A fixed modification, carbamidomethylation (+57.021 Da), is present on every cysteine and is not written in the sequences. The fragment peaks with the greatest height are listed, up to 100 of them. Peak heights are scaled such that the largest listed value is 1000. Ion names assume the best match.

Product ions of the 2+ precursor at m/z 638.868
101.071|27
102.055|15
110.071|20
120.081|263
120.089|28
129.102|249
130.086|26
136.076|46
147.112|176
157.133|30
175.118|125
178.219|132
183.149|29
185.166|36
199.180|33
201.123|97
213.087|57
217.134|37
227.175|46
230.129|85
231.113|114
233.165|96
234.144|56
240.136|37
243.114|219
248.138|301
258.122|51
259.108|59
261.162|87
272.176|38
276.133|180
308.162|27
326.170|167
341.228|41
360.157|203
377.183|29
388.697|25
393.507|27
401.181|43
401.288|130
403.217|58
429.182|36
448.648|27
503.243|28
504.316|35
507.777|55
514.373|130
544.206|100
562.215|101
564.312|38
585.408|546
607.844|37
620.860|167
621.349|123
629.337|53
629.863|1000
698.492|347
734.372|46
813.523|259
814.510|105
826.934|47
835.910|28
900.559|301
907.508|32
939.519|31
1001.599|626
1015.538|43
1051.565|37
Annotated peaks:
101.071: a1
120.081: immonium F
227.175: y2-H2O
248.138: a2
258.122: b2-H2O
259.108: b2-NH3
276.133: b2
341.228: int. ALR
360.157: b3-NH3
377.183: b3
401.288: y3
507.777: b9-H2O^2
514.373: y4
562.215: b5-NH3
564.312: b10-H2O^2
585.408: y5
629.863: prec-H2O^2
698.492: y6
813.523: y7
900.559: y8
1001.599: y9
Peptide: QFTSDIALRLL
ID confidence: very strong
Molecular formula: C58H97N15O17
Bond coverage: 7 of 10
Neutral mass: 1275.721 Da
Termini: one end was not made by the enzyme
Residues whose order the peaks leave open: Q1-F2, R9-L11

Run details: Conditions of this sample: run type: standard; material: synthetic tryptic peptide pool. Spectra were recorded on Orbitrap Fusion ETD using HCD fragmentation. No biological sample was used; the peptides were synthesised.